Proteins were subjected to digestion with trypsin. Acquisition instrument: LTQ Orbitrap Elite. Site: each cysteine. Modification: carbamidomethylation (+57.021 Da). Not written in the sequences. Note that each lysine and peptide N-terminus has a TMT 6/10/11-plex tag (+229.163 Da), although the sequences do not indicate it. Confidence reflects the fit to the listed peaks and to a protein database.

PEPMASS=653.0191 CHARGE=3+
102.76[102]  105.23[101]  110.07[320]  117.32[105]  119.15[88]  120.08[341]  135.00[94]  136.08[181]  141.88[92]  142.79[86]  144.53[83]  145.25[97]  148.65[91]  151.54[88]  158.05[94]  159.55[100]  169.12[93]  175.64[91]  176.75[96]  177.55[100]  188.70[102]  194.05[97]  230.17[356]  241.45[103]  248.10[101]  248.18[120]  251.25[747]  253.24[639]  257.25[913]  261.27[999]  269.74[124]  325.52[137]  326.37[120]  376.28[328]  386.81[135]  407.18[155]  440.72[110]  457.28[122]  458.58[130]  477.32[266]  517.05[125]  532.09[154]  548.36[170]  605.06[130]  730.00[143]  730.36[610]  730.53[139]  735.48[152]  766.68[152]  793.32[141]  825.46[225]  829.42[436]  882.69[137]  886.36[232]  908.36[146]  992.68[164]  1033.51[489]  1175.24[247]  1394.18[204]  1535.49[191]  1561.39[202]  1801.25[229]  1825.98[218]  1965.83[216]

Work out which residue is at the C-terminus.
K, that is, lysine.

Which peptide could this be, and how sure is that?
VDGNDVFGVYNATK - 99%

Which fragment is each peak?
ion	m/z
y_1	376.28
y_2	477.32
y_3	548.36
y_5	825.46
b_5	730.36
b_6	829.42
b_8	1033.51
Imm-F	120.08
Imm-Y	136.08
whole tag	230.17

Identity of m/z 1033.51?
The peak at m/z 1033.51 comes from b_8, that is, the first 8 residues (VDGNDVFG), charge 1+.

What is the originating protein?
2-oxoisovalerate dehydrogenase subunit alpha (MGAL_10B037925, A0A8B6FVV4), residues 281 to 294.